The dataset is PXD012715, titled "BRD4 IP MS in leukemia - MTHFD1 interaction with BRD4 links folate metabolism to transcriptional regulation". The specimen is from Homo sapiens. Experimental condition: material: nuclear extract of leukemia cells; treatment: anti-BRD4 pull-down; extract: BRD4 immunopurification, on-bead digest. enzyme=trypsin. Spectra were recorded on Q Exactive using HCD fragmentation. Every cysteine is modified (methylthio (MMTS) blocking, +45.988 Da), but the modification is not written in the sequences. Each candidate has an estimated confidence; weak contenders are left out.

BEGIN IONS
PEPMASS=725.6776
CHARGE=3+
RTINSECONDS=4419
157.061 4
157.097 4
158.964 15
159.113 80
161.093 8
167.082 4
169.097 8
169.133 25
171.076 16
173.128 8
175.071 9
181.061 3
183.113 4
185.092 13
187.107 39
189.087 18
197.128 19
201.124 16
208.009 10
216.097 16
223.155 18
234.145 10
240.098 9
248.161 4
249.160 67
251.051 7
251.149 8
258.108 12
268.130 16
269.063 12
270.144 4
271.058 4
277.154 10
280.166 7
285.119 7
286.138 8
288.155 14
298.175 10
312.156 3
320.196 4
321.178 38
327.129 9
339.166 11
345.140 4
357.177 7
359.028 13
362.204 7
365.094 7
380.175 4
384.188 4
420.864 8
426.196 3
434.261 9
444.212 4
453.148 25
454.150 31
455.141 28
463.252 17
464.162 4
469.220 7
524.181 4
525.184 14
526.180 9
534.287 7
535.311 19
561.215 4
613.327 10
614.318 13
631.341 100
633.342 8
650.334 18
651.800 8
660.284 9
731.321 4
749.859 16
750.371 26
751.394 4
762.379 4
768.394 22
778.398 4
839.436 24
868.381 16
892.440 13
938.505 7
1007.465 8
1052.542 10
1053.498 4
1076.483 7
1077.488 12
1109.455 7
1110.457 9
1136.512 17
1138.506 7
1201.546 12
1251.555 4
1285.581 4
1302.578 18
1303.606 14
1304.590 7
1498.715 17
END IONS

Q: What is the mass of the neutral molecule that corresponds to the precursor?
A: 2174.011 Da, which is the difference m/z − 1.00728 multiplied by 3.

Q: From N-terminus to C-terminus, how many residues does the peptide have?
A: 21 amino acid residues.

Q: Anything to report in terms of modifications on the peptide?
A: Modifications to report: none.

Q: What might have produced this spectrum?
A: SVTSSSQPVTCNVAHPATNTK, very high

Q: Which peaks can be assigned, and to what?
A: 159.113 is a2 | 169.097 is b2-H2O | 187.107 is b2 | 248.161 is y2 | 270.144 is b3-H2O | 280.166 is int PVT-H2O | 288.155 is b3 | 298.175 is int PVT | 357.177 is b4-H2O | 362.204 is y3 | 365.094 is int TCN | 384.188 is int PATN | 444.212 is b5-H2O | 463.252 is y4 | 464.162 is int VTCN | 534.287 is y5 | 561.215 is int PVTCN | 613.327 is y6-H2O | 614.318 is y6-NH3 | 631.341 is y6 | 651.800 is y12(2+) | 660.284 is b7-NH3 | 749.859 is y14(2+) | 768.394 is y7 | 839.436 is y8 | 938.505 is y9 | 1052.542 is y10 | 1201.546 is y11 | 1498.715 is y14

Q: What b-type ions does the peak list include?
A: b2 and b3.

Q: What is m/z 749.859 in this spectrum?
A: The peak at m/z 749.859 is y14(2+): the last 14 residues (PVTCNVAHPATNTK), charge 2+.